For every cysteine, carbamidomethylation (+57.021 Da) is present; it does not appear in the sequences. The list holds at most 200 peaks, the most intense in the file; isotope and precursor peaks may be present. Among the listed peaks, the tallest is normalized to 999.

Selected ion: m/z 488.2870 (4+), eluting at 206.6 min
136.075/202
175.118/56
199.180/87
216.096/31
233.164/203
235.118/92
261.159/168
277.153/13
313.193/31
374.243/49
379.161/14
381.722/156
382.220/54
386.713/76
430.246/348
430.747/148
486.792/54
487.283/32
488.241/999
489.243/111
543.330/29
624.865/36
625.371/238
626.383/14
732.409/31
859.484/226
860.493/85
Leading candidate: LFIISQYLLPHHLLSR
How sure: 0.75
Runners-up: LFILSQYLLPHHLLSR, probability 0.25
Observed mass: 1949.119 Da
Fragment ions (first sequence):
| m/z | ion |
|---|---|
| 136.075 | Y immonium |
| 175.118 | y1 |
| 216.096 | SQ internal |
| 233.164 | a2 |
| 235.118 | PH internal |
| 261.159 | b2 |
| 277.153 | YL internal |
| 313.193 | y5^2 |
| 374.243 | b3 |
| 379.161 | SQY internal |
| 381.722 | y6^2 |
| 382.220 | y6^2 isotope |
| 430.246 | y7^2 |
| 430.747 | y7^2 isotope |
| 543.330 | y9^2 |
| 624.865 | y10^2 |
| 625.371 | y5 |
| 732.409 | y12^2 |
| 859.484 | y7 |
| 860.493 | y7 isotope |

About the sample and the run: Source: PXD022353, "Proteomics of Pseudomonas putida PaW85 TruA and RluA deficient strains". Sample source (organism): Pseudomonas putida KT2440. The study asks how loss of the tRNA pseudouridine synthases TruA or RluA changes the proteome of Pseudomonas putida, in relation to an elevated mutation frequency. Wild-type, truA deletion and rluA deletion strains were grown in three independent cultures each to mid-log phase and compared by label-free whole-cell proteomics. Conditions of this sample: strain: PaW85 (KT2440 isogenic); material: whole cells; genotype: wild type; medium: M9 glucose + casamino acids; time: mid-log phase. For digestion, trypsin was used. MS/MS acquired on LTQ Orbitrap XL.